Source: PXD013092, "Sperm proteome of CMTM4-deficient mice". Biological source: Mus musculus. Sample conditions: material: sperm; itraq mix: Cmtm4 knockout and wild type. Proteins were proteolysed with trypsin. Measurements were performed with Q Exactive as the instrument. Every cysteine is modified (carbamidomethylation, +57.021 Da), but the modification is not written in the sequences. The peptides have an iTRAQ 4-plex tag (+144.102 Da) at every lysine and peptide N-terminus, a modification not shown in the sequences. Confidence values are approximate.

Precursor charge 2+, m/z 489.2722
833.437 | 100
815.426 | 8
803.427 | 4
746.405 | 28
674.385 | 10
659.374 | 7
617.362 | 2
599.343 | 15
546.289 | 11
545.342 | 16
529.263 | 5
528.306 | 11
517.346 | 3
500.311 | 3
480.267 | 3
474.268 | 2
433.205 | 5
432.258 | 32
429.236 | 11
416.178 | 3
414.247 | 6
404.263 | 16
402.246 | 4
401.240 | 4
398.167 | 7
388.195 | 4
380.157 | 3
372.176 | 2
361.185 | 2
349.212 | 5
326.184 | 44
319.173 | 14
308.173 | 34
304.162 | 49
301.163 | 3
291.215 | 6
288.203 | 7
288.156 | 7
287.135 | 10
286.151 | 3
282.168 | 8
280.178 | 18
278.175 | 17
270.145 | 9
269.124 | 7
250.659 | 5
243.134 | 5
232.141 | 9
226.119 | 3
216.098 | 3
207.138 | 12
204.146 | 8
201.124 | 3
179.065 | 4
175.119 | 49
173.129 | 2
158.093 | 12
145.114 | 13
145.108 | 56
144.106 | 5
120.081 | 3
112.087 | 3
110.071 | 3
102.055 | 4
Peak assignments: [(175.12, "y1 +R"), (304.16, "y2 +E"), (433.21, "y3 +E"), (546.29, "y4 +L"), (659.37, "y5 +I"), (746.41, "y6 +S"), (232.14, "b1 +S"), (319.17, "b2 +S"), (432.26, "b3 +I"), (545.34, "b4 +L"), (674.39, "b5 +E"), (803.43, "b6 +E"), (158.09, "y1-17"), (286.15, "y2-18"), (287.14, "y2-17"), (416.18, "y3-17"), (529.26, "y4-17"), (301.16, "b2-18"), (414.25, "b3-18"), (204.15, "a1"), (404.26, "a3"), (517.35, "a4"), (480.27, "precursor-18^2"), (372.18, "internal-LEE"), (102.06, "Imm-E"), (112.09, "Imm-R-17"), (145.11, "cleaved tag")]
Potential peptides: {"SSILEER": "high"}
Calculated mass: 976.5311 Da
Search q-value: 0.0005
Neutral mass: 976.530 Da